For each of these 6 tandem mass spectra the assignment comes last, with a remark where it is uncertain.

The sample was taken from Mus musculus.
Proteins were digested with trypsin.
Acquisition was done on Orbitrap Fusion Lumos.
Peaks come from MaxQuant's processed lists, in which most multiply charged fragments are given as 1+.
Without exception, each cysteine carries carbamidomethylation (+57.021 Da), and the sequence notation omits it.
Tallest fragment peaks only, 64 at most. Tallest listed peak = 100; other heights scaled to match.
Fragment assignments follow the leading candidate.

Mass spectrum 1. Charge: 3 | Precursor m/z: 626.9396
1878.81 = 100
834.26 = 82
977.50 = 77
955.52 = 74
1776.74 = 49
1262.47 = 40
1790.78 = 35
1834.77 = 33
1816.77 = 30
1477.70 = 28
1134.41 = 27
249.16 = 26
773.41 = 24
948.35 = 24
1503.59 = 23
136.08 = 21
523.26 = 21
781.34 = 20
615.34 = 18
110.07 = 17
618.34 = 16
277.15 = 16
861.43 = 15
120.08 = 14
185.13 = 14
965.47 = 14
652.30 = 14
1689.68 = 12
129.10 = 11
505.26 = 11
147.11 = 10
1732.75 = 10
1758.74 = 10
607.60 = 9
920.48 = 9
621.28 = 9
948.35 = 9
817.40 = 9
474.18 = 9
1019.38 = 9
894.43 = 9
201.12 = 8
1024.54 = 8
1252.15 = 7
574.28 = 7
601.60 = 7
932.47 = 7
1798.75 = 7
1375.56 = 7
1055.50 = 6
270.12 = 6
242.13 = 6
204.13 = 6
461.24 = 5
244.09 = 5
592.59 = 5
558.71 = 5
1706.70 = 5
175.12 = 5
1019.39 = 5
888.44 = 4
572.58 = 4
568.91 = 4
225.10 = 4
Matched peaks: y1+ = 147.11 | y4+ = 505.26 | y7+ = 861.43 | y8+ = 932.47 | b2+ = 225.10 | b5+ = 523.26 | b6+ = 652.30 | b7+ = 834.26 | b8++ = 474.18 | b13+ = 1503.59 | y1-H2O+ = 129.10 | precursor+ = 1878.81 | imm H = 110.07
Likeliest peptide: HSQAVEELADQLEQTK + an iron(III) ion in place of three protons (+52.911 Da) (site open) (good, 90%)
Protein: Myosin-9 (Myh9, Q8VDD5)
Location: 1194-1209
Species: Mus musculus

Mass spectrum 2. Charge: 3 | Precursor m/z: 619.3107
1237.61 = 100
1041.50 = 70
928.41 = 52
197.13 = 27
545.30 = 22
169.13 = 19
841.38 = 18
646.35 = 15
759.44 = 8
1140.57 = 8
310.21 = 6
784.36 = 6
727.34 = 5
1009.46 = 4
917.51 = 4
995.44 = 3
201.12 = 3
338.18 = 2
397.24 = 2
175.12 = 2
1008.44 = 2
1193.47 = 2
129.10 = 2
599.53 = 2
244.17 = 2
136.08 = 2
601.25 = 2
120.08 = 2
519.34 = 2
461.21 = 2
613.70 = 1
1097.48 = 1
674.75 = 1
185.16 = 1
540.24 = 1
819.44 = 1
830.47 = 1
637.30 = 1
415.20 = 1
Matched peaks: none
Likeliest peptide: no confident match

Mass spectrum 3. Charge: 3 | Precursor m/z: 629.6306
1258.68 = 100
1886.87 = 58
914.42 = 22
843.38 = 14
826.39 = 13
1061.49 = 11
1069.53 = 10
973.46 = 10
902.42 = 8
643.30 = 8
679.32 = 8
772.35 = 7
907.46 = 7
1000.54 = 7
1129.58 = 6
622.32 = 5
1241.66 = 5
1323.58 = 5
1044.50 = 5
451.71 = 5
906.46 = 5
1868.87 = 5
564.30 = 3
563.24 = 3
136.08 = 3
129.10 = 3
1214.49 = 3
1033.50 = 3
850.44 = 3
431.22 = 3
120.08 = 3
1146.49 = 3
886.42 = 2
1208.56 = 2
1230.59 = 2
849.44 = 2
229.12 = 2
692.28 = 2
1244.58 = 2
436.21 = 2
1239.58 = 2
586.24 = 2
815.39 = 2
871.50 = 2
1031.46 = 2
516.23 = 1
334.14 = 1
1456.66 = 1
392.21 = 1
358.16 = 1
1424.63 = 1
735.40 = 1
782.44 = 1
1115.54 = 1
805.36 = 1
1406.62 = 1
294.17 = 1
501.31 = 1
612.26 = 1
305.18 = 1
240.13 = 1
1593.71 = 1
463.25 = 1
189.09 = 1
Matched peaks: none
Likeliest peptide: not identified

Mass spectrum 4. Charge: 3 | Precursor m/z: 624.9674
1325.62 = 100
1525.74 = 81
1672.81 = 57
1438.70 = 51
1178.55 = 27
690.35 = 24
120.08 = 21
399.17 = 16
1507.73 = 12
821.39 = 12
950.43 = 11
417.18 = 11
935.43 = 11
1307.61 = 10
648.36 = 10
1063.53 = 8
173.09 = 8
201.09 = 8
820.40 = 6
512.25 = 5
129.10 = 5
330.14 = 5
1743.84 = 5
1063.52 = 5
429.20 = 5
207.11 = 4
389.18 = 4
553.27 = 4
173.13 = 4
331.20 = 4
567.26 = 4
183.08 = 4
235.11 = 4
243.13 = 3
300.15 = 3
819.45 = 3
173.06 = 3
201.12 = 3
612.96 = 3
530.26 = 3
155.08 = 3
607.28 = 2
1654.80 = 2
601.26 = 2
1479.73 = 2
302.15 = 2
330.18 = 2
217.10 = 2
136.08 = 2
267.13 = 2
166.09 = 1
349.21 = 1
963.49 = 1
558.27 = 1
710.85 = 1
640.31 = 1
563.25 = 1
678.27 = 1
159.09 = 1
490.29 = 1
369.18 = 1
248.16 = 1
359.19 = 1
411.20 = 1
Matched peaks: y2+ = 248.16 | y4+ = 490.29 | y6+ = 648.36 | y8+ = 820.40 | y9+ = 935.43 | y10+ = 1063.53 | y11+ = 1178.55 | y12+ = 1325.62 | y13+ = 1438.70 | y14+ = 1525.74 | y15+ = 1672.81 | y15+++ = 558.27 | y16+ = 1743.84 | b2+ = 201.09 | y1-H2O+ = 129.10 | y3-H2O+ = 359.19 | y12-H2O+ = 1307.61 | y13-H2O++ = 710.85 | y14-H2O+ = 1507.73 | y15-H2O+ = 1654.80 | b2-H2O+ = 183.08 | b3-H2O+ = 330.14 | b4-H2O+ = 417.18 | b5-H2O+ = 530.26 | a2+ = 173.09 | int(DG) = 173.06 | int(SL-CO) = 173.13 | int(SL) = 201.12 | int(FS-CO) = 207.11 | int(FS-H2O) = 217.10 | int(FS) = 235.11 | int(IT(+27.99)) = 243.13 | imm F = 120.08
Likeliest peptide: EAFSLFDKDGDGTIT(+27.99)TK (speculative, 35%); alternatively EAFSLFDKDGDGT(+27.99)ITTK (speculative, 35%)
These differ only in where the modification sits.

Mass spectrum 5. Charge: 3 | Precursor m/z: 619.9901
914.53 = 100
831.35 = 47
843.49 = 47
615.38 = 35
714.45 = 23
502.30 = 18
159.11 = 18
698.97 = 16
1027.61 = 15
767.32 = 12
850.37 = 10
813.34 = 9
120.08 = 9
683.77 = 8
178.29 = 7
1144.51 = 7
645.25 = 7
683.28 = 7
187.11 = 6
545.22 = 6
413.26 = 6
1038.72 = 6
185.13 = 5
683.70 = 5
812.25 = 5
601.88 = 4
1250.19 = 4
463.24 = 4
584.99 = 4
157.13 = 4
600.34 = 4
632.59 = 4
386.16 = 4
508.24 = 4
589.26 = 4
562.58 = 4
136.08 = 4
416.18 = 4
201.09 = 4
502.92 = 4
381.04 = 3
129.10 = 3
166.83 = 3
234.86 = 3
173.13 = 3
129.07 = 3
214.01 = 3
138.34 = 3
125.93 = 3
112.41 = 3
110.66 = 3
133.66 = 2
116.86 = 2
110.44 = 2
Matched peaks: y4+ = 502.30 | y5+ = 615.38 | y6+ = 714.45 | y7+ = 843.49 | y8+ = 914.53 | y9+ = 1027.61 | b2+ = 187.11 | b5+ = 545.22 | b8+ = 831.35 | b11+ = 1144.51 | y1-H2O+ = 129.10 | b8-H2O+ = 813.34 | a2+ = 159.11 | int(AL-CO) = 157.13 | int(AL) = 185.13 | int(AE) = 201.09
Likeliest peptide: SVQN(+0.98)DSQALAEVLNQLK (fair, 70%); alternatively SVQ(+0.98)NDSQALAEVLNQLK (speculative, 25%)
These differ only in where the modification sits.
Protein: Desmoplakin (Dsp, E9Q557)
Location: 723-739
Species: Mus musculus

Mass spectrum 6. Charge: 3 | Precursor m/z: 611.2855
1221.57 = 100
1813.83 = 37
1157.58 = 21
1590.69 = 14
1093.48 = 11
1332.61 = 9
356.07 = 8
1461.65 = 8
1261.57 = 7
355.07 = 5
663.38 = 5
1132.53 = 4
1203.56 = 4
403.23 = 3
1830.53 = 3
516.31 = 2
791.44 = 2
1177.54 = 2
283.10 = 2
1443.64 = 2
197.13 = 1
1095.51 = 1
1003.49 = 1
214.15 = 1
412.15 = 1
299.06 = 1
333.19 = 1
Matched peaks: y3+ = 333.19 | y9+ = 1003.49 | y10+ = 1132.53 | y11+ = 1261.57 | y12+ = 1332.61 | y13+ = 1461.65 | y14+ = 1590.69 | y13-H2O+ = 1443.64 | a2+ = 214.15
Likeliest peptide: QLEEAEEEAQRAN(+0.98)ASR (tentative, 55%); alternatively QLEEAEEEAQ(+0.98)RANASR (speculative, 20%); alternatively QLEEAEEEAQR(+0.98)ANASR (speculative, 10%)
These differ only in where the modification sits.
Protein: Myosin-9 (Myh9, Q8VDD5)
Location: 1878-1893
Species: Mus musculus